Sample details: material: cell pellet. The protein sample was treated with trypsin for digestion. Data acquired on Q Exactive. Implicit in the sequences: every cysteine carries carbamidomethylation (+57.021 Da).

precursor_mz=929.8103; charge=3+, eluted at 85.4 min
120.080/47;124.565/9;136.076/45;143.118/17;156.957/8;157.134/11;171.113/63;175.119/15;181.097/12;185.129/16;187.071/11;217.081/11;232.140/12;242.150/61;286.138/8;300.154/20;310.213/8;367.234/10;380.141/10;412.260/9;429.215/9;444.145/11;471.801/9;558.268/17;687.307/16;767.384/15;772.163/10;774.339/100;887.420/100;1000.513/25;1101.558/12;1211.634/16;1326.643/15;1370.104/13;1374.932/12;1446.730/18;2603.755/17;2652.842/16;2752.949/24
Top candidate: GLALGLGIDEDVTSPTFTLISEYYGR
How sure: 99%
Modifications: none; Calculated monoisotopic mass: 2786.4014 Da; Matched intensity: 72%; Backbone bonds with an ion: 13 of 25; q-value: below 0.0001
Fragment matches:
120.080/47 immonium F;124.565/9 none;136.076/45 immonium Y;143.118/17 a(2)+;156.957/8 none;157.134/11 LA-CO internal;171.113/63 b(2)+;175.119/15 y(1)+;181.097/12 none;185.129/16 LA internal;187.071/11 none;217.081/11 SE internal;232.140/12 y(2)+;242.150/61 b(3)+;286.138/8 GID internal;300.154/20 none;310.213/8 none;367.234/10 none;380.141/10 none;412.260/9 b(5)+;429.215/9 none;444.145/11 none;471.801/9 none;558.268/17 y(4)+;687.307/16 y(5)+;767.384/15 y(13)++;772.163/10 none;774.339/100 y(6)+;887.420/100 y(7)+;1000.513/25 y(8)+;1101.558/12 y(9)+;1211.634/16 none;1326.643/15 none;1370.104/13 none;1374.932/12 none;1446.730/18 y(12)+;2603.755/17 none;2652.842/16 none;2752.949/24 none